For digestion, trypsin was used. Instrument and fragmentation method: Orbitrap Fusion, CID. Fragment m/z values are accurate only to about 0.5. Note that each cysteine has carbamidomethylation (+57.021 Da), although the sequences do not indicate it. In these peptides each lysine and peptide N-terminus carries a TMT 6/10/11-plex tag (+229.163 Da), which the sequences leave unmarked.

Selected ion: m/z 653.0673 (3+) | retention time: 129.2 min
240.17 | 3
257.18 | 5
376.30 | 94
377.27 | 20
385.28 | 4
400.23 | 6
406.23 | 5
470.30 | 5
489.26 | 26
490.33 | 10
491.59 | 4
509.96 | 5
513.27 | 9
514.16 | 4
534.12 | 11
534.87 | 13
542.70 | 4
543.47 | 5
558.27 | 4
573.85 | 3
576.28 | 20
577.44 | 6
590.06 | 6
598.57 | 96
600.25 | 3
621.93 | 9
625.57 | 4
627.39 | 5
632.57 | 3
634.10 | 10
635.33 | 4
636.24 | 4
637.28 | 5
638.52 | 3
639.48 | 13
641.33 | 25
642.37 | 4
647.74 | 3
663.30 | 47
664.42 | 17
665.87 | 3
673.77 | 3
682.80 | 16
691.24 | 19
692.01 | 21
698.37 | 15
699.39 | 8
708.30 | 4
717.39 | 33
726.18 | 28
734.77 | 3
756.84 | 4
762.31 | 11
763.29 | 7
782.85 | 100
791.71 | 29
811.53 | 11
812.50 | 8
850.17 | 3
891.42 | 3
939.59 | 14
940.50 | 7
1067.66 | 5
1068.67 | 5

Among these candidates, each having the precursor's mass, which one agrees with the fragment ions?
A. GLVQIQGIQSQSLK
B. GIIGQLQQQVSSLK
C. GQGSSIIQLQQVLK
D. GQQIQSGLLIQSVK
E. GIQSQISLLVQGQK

B fits best. The b and y ions that match come to 7 for A, 13 for B, 4 for C, 3 for D and 2 for E.

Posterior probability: 99%
Labelled peaks: 376.30 y1; 377.27 y1 13C; 400.23 b2; 470.30 b7(2+); 489.26 y2; 490.33 y2 13C; 509.96 y7(2+); 513.27 b3; 514.16 b3 13C; 534.12 b8(2+); 558.27 y3-H2O; 573.85 y8(2+); 576.28 y3; 577.44 y3 13C; 598.57 b9(2+); 663.30 y4; 664.42 y4 13C; 682.80 b11-H2O(2+) or b11-NH3(2+); 691.24 b11(2+); 698.37 b5; 699.39 b5 13C; 762.31 y5; 763.29 y5 13C; 782.85 b13-H2O(2+); 791.71 b13(2+); 811.53 b6; 939.59 b7; 940.50 b7 13C; 1067.66 b8